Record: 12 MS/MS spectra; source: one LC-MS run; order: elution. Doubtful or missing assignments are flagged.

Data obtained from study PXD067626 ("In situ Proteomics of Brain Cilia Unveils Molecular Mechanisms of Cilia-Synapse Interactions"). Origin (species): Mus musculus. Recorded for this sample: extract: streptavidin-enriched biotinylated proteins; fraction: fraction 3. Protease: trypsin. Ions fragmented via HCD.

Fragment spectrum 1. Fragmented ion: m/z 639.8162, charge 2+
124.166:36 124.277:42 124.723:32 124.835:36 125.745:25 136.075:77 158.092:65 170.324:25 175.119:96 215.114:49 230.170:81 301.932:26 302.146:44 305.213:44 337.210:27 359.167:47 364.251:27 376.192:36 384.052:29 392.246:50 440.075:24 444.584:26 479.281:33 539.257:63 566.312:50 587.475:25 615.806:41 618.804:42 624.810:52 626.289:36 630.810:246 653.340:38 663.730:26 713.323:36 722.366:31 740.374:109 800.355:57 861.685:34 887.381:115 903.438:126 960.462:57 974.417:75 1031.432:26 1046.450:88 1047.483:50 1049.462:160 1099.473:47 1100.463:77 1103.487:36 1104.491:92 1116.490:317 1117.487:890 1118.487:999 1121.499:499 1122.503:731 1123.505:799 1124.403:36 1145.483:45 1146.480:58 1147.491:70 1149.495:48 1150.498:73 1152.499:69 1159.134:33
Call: [+304.2071]-SSSSSYGSGR
Confidence in the match: 99%
Runners-up: nothing close
Fragment assignments: 136.075: Imm-Y; 158.092: y(1)-NH3; 175.119: y(1); 215.114: y(2)-NH3; 302.146: y(3)-NH3; 305.213: whole tag; 359.167: y(4)-NH3; 364.251: a(1); 376.192: y(4); 392.246: b(1); 479.281: b(2); 539.257: y(5); 566.312: b(3); 626.289: y(6); 630.810: p-H2O++; 653.340: b(4); 713.323: y(7); 722.366: b(5)-H2O; 740.374: b(5); 800.355: y(8); 887.381: y(9); 903.438: b(6); 960.462: b(7); 1047.483: b(8)

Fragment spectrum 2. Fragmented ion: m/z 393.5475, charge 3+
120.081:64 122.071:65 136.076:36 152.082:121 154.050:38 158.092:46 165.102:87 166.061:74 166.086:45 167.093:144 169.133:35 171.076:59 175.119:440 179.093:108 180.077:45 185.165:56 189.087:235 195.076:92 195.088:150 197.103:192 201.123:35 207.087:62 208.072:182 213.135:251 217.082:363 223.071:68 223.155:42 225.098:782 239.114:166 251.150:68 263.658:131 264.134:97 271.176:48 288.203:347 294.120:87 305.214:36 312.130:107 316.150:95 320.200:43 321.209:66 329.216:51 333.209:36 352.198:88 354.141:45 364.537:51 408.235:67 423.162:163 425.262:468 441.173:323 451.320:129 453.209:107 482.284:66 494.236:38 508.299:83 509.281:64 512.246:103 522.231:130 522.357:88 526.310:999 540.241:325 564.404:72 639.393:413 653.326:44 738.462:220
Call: SHSEVITHLR
Confidence in the match: 99%
Runners-up: nothing close
Fragment assignments: 158.092: y(1)-NH3; 175.119: y(1); 189.087: int. SE-CO; 197.103: a(2); 207.087: b(2)-H2O; 213.135: y(3)++; 217.082: int. SE; 223.155: int. HL-CO; 225.098: b(2); 239.114: int. TH; 251.150: int. HL; 263.658: y(4)++; 271.176: y(2)-NH3; 288.203: y(2); 294.120: b(3)-H2O; 312.130: b(3); 316.150: int. SEV; 320.200: y(5)++; 352.198: int. ITH; 354.141: int. HSE; 364.537: y(9)+++; 408.235: y(3)-NH3; 423.162: b(4)-H2O; 425.262: y(3); 441.173: b(4); 453.209: int. HSEV; 508.299: y(4)-H2O; 509.281: y(4)-NH3; 512.246: a(5); 522.231: b(5)-H2O; 526.310: y(4); 540.241: b(5); 639.393: y(5); 653.326: b(6); 738.462: y(6)

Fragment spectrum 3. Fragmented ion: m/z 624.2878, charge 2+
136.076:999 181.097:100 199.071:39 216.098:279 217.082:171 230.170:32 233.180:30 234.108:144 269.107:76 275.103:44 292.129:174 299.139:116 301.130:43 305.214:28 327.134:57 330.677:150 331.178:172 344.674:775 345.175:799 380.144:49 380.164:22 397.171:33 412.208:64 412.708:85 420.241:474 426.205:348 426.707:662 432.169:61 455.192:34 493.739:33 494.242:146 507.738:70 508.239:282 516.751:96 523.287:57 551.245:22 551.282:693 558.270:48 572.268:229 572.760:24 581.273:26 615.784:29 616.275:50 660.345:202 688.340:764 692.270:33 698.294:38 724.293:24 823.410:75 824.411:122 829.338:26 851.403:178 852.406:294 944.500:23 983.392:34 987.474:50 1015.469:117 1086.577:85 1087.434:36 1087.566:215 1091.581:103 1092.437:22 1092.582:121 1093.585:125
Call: [+304.2071]-DMHYYQS
Confidence in the match: 95%
Runners-up: nothing close
Fragment assignments: 136.076: Imm-Y; 216.098: y(2)-H2O; 217.082: y(2)-NH3; 234.108: y(2); 269.107: int. MH; 292.129: int. YQ; 299.139: int. YY-CO; 301.130: int. HY; 305.214: whole tag; 327.134: int. YY; 380.144: y(3)-NH3; 397.171: y(3); 420.241: b(1); 426.205: b(4)++; 432.169: int. MHY; 455.192: int. YYQ; 507.738: b(5)++; 523.287: a(2); 551.282: b(2); 660.345: a(3); 688.340: b(3); 823.410: a(4); 851.403: b(4)

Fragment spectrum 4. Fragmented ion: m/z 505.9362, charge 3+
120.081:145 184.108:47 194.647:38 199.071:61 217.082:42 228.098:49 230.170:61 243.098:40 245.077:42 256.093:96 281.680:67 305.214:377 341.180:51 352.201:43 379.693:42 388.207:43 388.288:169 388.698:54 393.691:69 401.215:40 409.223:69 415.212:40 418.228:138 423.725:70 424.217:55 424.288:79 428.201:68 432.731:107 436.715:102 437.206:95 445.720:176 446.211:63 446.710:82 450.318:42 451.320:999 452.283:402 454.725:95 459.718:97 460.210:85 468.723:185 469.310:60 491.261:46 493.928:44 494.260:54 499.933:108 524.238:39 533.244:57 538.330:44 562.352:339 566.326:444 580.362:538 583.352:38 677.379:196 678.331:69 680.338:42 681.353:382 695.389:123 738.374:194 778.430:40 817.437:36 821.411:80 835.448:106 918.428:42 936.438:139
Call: [+304.2071]-FNDGT[-18.0106]DEK[+304.2071]
Confidence in the match: 85%
Runners-up: [+304.2071]-FNDGTD[-18.0106]EK[+304.2071] 5%
The fragments leave the site open.
Fragment assignments (first sequence): 120.081: Imm-F; 199.071: int. T[-18.0106]D; 217.082: int. DE-CO; 245.077: int. DE; 256.093: int. DGT[-18.0106]; 281.680: y(2)-H2O++; 305.214: whole tag; 409.223: y(5)-H2O++; 418.228: y(5)++; 424.288: a(1); 451.320: y(1); 452.283: b(1); 499.933: p-H2O+++; 538.330: a(2); 562.352: y(2)-H2O; 566.326: b(2); 580.362: y(2); 677.379: y(3)-H2O; 681.353: b(3); 695.389: y(3); 738.374: b(4); 778.430: y(4); 817.437: y(5)-H2O; 821.411: b(5); 835.448: y(5); 918.428: b(6)-H2O; 936.438: b(6)

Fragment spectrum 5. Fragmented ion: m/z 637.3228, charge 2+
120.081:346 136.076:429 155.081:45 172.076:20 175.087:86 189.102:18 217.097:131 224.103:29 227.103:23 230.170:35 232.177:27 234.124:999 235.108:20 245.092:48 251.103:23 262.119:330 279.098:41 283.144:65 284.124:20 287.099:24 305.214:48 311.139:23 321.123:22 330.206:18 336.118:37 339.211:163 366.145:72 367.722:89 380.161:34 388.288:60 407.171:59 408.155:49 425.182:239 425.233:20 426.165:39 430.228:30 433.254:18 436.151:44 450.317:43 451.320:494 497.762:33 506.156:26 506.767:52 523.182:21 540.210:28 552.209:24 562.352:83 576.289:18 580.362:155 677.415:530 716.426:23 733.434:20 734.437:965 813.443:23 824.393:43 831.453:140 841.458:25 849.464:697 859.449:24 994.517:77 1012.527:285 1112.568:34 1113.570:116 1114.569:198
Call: NFYDGPEK[+304.2071]
Confidence in the match: 99%
Runners-up: nothing close
Fragment assignments: 120.081: Imm-F; 136.076: Imm-Y; 155.081: int. GP; 227.103: int. PE; 234.124: a(2); 245.092: b(2)-NH3; 251.103: int. YD-CO; 262.119: b(2); 279.098: int. YD; 283.144: int. FY-CO; 284.124: int. GPE; 305.214: whole tag; 311.139: int. FY; 336.118: int. YDG; 367.722: y(4)++; 407.171: b(3)-H2O; 408.155: b(3)-NH3; 425.182: b(3); 425.233: y(5)++; 426.165: int. FYD; 451.320: y(1); 497.762: y(6)-H2O++; 506.767: y(6)++; 523.182: b(4)-NH3; 540.210: b(4); 562.352: y(2)-H2O; 580.362: y(2); 677.415: y(3); 716.426: y(4)-H2O; 734.437: y(4); 831.453: y(5)-H2O; 849.464: y(5); 994.517: y(6)-H2O; 1012.527: y(6)

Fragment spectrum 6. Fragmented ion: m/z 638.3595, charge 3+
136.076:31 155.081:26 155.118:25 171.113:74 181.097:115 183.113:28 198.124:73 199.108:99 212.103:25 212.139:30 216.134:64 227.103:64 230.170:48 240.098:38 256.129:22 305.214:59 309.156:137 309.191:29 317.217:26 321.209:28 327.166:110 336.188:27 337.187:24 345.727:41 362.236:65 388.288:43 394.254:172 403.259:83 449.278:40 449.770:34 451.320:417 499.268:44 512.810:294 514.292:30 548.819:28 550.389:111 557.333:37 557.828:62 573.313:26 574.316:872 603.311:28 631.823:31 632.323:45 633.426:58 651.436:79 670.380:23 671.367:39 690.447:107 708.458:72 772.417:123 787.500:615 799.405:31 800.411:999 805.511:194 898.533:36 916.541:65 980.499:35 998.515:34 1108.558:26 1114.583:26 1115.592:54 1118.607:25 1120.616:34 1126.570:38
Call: none found

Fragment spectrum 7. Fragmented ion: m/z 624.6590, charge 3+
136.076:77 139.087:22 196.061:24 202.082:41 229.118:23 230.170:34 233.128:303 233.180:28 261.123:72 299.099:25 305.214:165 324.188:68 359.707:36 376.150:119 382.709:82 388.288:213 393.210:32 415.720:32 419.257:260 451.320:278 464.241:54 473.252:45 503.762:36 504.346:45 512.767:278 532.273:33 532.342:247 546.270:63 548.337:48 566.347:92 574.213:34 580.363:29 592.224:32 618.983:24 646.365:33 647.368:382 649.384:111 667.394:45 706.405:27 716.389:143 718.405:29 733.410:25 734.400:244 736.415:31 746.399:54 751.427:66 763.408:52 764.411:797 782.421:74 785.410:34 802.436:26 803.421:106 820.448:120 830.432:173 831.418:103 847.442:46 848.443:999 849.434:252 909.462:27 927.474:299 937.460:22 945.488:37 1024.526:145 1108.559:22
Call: unknown

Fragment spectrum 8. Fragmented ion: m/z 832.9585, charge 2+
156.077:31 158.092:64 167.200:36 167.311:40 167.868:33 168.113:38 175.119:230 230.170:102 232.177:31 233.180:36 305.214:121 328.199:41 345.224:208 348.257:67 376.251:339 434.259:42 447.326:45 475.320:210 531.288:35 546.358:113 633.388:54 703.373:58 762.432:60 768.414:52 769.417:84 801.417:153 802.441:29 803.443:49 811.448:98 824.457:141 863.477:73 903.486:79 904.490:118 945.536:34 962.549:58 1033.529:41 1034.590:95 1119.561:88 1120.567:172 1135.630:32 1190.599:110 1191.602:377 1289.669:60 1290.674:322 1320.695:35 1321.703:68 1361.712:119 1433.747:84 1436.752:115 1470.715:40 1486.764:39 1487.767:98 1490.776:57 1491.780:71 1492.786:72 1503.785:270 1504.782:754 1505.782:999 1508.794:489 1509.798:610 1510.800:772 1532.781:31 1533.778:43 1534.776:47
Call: [+304.2071]-AVASETVATGEGLR
Confidence in the match: 99%
Runners-up: nothing close
Fragment assignments: 158.092: y(1)-NH3; 175.119: y(1); 305.214: whole tag; 328.199: y(3)-NH3; 345.224: y(3); 348.257: a(1); 376.251: b(1); 447.326: a(2); 475.320: b(2); 531.288: y(5); 546.358: b(3); 633.388: b(4); 703.373: y(7); 762.432: b(5); 802.441: y(8); 863.477: b(6); 903.486: y(9); 962.549: b(7); 1119.561: y(11); 1190.599: y(12); 1289.669: y(13); 1320.695: b(11)

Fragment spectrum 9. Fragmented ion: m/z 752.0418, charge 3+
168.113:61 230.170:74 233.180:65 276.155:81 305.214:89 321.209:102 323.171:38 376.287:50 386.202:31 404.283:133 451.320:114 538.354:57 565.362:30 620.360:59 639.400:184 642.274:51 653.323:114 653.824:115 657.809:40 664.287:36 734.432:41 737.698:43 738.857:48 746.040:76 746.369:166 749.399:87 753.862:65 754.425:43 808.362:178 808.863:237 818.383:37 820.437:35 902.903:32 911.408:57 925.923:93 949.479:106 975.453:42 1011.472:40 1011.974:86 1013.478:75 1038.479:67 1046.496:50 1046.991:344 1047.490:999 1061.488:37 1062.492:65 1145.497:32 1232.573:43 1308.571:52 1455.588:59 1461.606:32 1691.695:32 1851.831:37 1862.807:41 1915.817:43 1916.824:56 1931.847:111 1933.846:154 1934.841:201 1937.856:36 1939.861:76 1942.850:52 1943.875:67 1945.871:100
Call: [+304.2071]-VSEEAESQQWDTSK[+304.2071] + a sodium ion in place of a proton (+21.982 Da) (site open)
Confidence in the match: 90%
Runners-up: nothing close
Fragment assignments: 305.214: whole tag; 376.287: a(1); 404.283: b(1); 451.320: y(1); 538.354: y(2); 620.360: b(3); 639.400: y(3); 653.323: y(8)++; 653.824: y(8)++ 13C; 746.040: p-H2O+++; 746.369: p-NH3+++; 749.399: b(4); 820.437: b(5); 925.923: y(13)++; 949.479: b(6)

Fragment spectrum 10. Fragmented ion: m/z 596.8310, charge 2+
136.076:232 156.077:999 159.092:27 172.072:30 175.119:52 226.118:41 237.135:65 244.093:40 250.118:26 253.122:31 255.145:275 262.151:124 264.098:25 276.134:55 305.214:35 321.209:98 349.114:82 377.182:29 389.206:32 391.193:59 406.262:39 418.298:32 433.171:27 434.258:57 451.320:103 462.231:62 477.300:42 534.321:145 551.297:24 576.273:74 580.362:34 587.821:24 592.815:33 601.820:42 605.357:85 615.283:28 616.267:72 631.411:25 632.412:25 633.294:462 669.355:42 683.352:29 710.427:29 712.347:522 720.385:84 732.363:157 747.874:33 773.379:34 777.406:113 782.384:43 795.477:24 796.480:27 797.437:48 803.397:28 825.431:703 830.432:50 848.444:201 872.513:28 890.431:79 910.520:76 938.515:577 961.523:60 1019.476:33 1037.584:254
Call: [+304.2071]-EYDLIVH
Confidence in the match: 90%
Runners-up: nothing close
Fragment assignments: 136.076: Imm-Y; 156.077: y(1); 237.135: y(2)-H2O; 255.145: y(2); 305.214: whole tag; 406.262: a(1); 434.258: b(1); 587.821: p-H2O++; 712.347: b(3); 797.437: a(4); 825.431: b(4); 910.520: a(5); 938.515: b(5); 1037.584: b(6)

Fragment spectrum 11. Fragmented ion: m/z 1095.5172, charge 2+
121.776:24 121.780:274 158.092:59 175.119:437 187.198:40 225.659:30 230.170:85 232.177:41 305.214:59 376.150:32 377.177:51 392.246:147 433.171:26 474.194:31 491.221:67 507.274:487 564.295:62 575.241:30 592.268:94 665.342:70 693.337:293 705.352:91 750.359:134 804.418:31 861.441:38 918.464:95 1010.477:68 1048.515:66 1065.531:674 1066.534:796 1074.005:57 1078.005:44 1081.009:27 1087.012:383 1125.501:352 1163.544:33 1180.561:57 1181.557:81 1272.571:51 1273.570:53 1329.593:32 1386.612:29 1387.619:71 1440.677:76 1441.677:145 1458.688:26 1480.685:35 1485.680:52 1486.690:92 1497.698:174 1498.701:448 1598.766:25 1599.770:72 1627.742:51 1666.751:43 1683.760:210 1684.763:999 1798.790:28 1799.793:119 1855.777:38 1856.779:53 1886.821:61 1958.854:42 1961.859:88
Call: [+304.2071]-SDGEGPYDFGGVLTNSN[+0.9840]R
Confidence in the match: 99%
Runners-up: nothing close
Fragment assignments: 158.092: y(1)-NH3; 175.119: y(1); 305.214: whole tag; 376.150: int. PYD; 377.177: y(3); 392.246: b(1); 433.171: int. GPYD; 474.194: y(4)-NH3; 491.221: y(4); 507.274: b(2); 564.295: b(3); 575.241: y(5)-NH3; 592.268: y(5); 665.342: a(4); 693.337: b(4); 705.352: y(6); 750.359: b(5); 804.418: y(7); 861.441: y(8); 918.464: y(9); 1010.477: b(7); 1048.515: y(10)-NH3; 1065.531: y(10); 1066.534: y(10) 13C; 1087.012: p-NH3++; 1125.501: b(8); 1180.561: y(11); 1181.557: y(11) 13C; 1272.571: b(9); 1273.570: b(9) 13C; 1329.593: b(10); 1386.612: b(11); 1440.677: y(13); 1485.680: b(12); 1486.690: b(12) 13C; 1497.698: y(14); 1598.766: b(13); 1683.760: y(16); 1798.790: y(17)

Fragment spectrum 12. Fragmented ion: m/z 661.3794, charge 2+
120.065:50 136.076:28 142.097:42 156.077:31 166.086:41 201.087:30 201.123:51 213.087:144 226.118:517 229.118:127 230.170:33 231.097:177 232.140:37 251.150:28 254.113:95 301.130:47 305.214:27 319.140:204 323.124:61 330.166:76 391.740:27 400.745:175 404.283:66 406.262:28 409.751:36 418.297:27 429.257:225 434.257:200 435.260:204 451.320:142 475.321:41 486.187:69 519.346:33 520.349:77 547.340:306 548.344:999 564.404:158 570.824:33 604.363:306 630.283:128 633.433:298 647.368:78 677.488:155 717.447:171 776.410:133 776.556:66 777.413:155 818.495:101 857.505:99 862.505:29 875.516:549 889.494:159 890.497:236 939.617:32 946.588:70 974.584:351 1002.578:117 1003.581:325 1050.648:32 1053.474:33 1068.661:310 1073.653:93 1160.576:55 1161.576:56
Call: [+304.2071]-VAEITGVVET
Confidence in the match: 99%
Runners-up: nothing close
Fragment assignments: 120.065: y(1); 231.097: y(2)-H2O; 305.214: whole tag; 330.166: y(3)-H2O; 404.283: b(1); 475.321: b(2); 604.363: b(3); 717.447: b(4); 818.495: b(5); 857.505: b(6)-H2O; 875.516: b(6); 946.588: a(7); 974.584: b(7); 1073.653: b(8)